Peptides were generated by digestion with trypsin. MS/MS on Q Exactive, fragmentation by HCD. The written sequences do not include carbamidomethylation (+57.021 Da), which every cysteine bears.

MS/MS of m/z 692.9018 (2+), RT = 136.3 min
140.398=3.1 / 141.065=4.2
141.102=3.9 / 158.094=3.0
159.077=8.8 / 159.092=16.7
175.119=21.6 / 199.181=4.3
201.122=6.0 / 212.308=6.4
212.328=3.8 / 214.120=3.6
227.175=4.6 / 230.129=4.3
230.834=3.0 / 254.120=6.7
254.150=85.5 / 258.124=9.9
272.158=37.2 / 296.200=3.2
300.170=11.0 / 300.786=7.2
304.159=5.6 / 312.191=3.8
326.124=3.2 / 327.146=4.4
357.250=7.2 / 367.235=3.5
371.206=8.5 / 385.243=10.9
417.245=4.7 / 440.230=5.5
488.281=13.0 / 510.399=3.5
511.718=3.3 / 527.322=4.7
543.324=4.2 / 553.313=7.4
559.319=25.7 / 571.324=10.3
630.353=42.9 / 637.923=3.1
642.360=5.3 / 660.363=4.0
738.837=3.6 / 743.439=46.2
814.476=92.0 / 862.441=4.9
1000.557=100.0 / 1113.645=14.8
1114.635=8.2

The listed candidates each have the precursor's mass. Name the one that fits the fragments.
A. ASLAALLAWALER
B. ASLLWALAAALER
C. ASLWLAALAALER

B, sequence ASLLWALAAALER. The matched b and y ions number 8 for A, 15 for B and 12 for C.

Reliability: near certain, 99%
What each peak is:
y9: 1000.56
y8: 814.48
b3-H2O: 254.15
y7: 743.44
y6: 630.35
b3: 272.16
y5: 559.32
y1: 175.12
imm W: 159.09
y10: 1113.65
y4: 488.28
internal-LW: 300.17
b4: 385.24
b5: 571.32
internal-WA: 258.12
b2: 159.08
internal-LWA: 371.21
b5-H2O: 553.31
a4: 357.25
internal-SL: 201.12
y2: 304.16
b6: 642.36
y3: 417.25
internal-LL: 227.18
internal-LL-CO: 199.18
internal-WA-CO: 230.13
b2-H2O: 141.07
a5: 543.32
internal-AAA: 214.12
b4-H2O: 367.24
y1-NH3: 158.09